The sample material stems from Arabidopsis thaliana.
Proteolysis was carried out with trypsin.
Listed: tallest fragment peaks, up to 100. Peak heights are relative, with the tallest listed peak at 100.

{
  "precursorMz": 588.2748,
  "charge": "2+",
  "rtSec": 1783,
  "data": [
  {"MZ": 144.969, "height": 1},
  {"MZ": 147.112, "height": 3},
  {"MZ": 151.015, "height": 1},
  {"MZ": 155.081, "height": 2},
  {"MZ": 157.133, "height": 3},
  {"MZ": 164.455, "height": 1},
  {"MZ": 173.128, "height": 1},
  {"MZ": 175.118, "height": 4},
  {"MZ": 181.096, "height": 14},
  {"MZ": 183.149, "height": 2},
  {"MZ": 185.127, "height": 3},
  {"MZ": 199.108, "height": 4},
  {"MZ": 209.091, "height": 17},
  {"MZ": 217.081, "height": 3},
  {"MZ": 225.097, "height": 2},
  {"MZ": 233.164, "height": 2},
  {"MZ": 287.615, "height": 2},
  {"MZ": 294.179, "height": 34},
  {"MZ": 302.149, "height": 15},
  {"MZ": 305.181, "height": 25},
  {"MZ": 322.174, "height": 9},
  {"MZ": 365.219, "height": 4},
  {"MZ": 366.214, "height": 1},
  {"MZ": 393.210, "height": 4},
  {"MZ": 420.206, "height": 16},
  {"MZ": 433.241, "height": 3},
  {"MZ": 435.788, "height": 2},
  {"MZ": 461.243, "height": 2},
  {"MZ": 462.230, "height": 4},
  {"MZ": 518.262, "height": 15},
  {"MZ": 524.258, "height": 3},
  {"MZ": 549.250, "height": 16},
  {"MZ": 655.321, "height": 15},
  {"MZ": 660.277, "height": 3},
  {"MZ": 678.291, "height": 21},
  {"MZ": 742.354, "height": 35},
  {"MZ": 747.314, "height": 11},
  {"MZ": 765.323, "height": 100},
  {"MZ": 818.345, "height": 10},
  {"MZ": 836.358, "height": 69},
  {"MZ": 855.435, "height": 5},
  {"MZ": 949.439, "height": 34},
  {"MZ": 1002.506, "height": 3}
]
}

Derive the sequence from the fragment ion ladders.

Neutral precursor mass: 1174.535 Da, from m/z 588.2748 at charge 2+.

y ladder, read from the C-terminal end, beginning with water plus a proton (19.018):
y1 147.112: +128.094 = K
y3 305.181: +158.069 = perhaps A + S, or G + T (order unknown)
y4 420.206: +115.025 = D
y5 549.250: +129.044 = E
y6 678.291: +129.041 = E
y7 765.323: +87.032 = S
y8 836.358: +71.035 = A
y9 949.439: +113.081 = L/I
Taking the last y ion from MH+ leaves 226.10 = perhaps E + P (order unknown)

What the steps support is (226.10 Da)LASEED(158.069 Da)K; they leave the rest open. Leu and Ile weigh the same, so both are written L.

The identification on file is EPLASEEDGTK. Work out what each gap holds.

226.10: EP, 226.095 by calculation
158.069: GT, 158.069 by calculation
Whole peptide: calculated 1174.535 Da, measured 1174.535.

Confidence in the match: 99%
Fragment matches:
  147.112 y1
  157.133 LA-CO internal
  185.127 LA internal
  199.108 a2
  209.091 b2-H2O
  217.081 SE internal
  305.181 y3
  322.174 b3-H2O
  393.210 b4-H2O
  420.206 y4
  549.250 y5
  660.277 y6-H2O
  678.291 y6
  747.314 y7-H2O
  765.323 y7
  818.345 y8-H2O
  836.358 y8
  949.439 y9